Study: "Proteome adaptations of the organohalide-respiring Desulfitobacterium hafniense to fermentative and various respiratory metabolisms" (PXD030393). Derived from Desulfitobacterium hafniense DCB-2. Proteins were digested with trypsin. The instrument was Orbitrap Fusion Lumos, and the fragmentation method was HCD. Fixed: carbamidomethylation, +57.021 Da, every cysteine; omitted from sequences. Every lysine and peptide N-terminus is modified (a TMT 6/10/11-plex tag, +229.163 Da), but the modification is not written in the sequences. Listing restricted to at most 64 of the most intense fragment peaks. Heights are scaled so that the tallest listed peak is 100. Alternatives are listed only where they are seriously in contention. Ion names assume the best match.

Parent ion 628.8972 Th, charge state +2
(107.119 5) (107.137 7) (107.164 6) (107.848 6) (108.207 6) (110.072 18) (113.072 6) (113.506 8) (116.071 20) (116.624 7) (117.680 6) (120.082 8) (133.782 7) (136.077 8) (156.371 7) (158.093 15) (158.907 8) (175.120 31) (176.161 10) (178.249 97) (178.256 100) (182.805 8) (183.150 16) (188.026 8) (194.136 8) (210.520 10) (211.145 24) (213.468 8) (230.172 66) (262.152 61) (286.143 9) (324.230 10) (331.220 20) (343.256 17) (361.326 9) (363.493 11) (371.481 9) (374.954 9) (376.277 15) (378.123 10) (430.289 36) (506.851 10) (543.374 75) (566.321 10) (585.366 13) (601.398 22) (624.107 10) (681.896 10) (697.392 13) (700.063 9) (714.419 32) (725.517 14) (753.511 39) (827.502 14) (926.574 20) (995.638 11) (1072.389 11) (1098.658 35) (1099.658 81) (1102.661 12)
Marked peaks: 175.120: y1 +R, 262.152: y2 +S, 714.419: y6, 827.502: y7 +L, 926.574: y8 +V, 331.220: b1 +T, 430.289: b2 +V, 543.374: b3 +L, 753.511: b5 +PL, 995.638: b7 +IE, 158.093: y1-NH3, 697.392: y6-NH3, 725.517: a5, 324.230: internal LPL, 230.172: intact tag
Possible identities: {"TVLPLIESR": "near certain"}
Mods: only the fixed ones | Chemical formula: C54[13C]4H102N13[15N]O16 | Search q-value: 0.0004 | Species: Desulfitobacterium hafniense | Observed mass: 1255.780 Da | Stretches of unproven order: P4-L5, I6-E7